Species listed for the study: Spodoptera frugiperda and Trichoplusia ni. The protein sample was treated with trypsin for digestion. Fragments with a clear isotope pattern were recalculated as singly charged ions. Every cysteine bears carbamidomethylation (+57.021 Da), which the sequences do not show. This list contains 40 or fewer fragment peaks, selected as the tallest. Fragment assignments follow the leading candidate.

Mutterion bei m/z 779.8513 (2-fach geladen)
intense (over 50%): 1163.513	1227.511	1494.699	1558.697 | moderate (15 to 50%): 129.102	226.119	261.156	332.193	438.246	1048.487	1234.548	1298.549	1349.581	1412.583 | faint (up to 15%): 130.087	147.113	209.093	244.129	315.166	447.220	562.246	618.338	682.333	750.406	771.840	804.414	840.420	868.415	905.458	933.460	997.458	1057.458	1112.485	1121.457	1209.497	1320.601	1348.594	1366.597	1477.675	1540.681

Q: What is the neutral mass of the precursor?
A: 1557.688 Da. Working: subtract the proton mass 1.00728 from the m/z, then multiply by 2.

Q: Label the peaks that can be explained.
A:
129.10	y1-H2O
130.09	y1-NH3
147.11	y1
244.13	y2-NH3
261.16	y2
315.17	y3-NH3
332.19	y3
438.25	b4
447.22	y4
562.25	y5
618.34	b6-CH4SO
682.33	b6
804.41	b7-CH4SO
840.42	a7
868.42	b7
933.46	b8-CH4SO
997.46	b8
1048.49	b9-CH4SO
1057.46	y9-CH4SO
1112.49	b9
1121.46	y9
1163.51	b10-CH4SO
1209.50	b10-H2O
1227.51	b10
1234.55	b11-CH4SO
1298.55	b11
1348.59	b12-CH4SO
1412.58	b12
1558.70	p

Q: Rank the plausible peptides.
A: (pyro)-QGIRPM(ox)WEDDANK (firm, 99%)

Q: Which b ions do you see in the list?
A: b4, b6, b7, b8, b9, b10, b11 and b12.

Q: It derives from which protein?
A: eIF-4F 25 kDa subunit (LOC118281840, Q964Q9, Spodoptera frugiperda), residues 92 to 104; it is shared, with other genes numbering 1.

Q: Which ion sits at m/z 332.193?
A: What appears at m/z 332.193 is y3, namely the last 3 residues (ANK), charge 1+.